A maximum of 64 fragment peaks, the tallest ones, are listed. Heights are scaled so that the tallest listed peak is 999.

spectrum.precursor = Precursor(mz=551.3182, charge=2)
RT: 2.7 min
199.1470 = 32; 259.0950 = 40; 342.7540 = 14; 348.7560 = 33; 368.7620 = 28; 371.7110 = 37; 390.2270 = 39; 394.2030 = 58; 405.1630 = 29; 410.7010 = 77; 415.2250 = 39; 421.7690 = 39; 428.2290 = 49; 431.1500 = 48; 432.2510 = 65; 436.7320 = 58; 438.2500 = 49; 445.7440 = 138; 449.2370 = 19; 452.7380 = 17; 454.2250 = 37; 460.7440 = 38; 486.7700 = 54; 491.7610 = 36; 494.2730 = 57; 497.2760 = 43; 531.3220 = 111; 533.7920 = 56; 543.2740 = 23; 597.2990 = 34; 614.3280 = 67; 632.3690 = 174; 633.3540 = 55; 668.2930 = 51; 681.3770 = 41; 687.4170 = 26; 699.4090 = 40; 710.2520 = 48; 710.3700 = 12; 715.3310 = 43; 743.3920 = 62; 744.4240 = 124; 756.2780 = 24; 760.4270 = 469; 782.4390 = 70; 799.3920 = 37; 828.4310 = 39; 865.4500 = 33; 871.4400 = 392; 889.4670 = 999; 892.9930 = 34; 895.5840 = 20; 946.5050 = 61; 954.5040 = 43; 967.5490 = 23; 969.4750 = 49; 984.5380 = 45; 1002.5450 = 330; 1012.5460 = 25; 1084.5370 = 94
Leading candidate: VIEQTVREK
P(correct): 99%
Modifications: none; Elemental formula: C47H84N14O16; Calculated mass: 1100.6190 Da; Mass error: +2.6 ppm; Matched intensity: 46%; Stretches of unproven order: R7-K9
Marked peaks:
199.1470 = 32 = ?; 259.0950 = 40 = ?; 342.7540 = 14 = ?; 348.7560 = 33 = ?; 368.7620 = 28 = ?; 371.7110 = 37 = y6-H2O²⁺; 390.2270 = 39 = ?; 394.2030 = 58 = ?; 405.1630 = 29 = ?; 410.7010 = 77 = ?; 415.2250 = 39 = y3-NH3; 421.7690 = 39 = ?; 428.2290 = 49 = ?; 431.1500 = 48 = ?; 432.2510 = 65 = y3; 436.7320 = 58 = ?; 438.2500 = 49 = ?; 445.7440 = 138 = ?; 449.2370 = 19 = ?; 452.7380 = 17 = ?; 454.2250 = 37 = ?; 460.7440 = 38 = ?; 486.7700 = 54 = ?; 491.7610 = 36 = ?; 494.2730 = 57 = ?; 497.2760 = 43 = ?; 531.3220 = 111 = y4; 533.7920 = 56 = ?; 543.2740 = 23 = ?; 597.2990 = 34 = ?; 614.3280 = 67 = ?; 632.3690 = 174 = y5; 633.3540 = 55 = ?; 668.2930 = 51 = ?; 681.3770 = 41 = ?; 687.4170 = 26 = ?; 699.4090 = 40 = ?; 710.2520 = 48 = ?; 710.3700 = 12 = ?; 715.3310 = 43 = ?; 743.3920 = 62 = ?; 744.4240 = 124 = ?; 756.2780 = 24 = ?; 760.4270 = 469 = y6; 782.4390 = 70 = ?; 799.3920 = 37 = ?; 828.4310 = 39 = ?; 865.4500 = 33 = ?; 871.4400 = 392 = ?; 889.4670 = 999 = y7; 892.9930 = 34 = ?; 895.5840 = 20 = ?; 946.5050 = 61 = ?; 954.5040 = 43 = ?; 967.5490 = 23 = ?; 969.4750 = 49 = ?; 984.5380 = 45 = y8-H2O; 1002.5450 = 330 = y8; 1012.5460 = 25 = ?; 1084.5370 = 94 = ?

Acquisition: Proteins were cut into peptides with trypsin. Analysis was carried out on timsTOF Pro.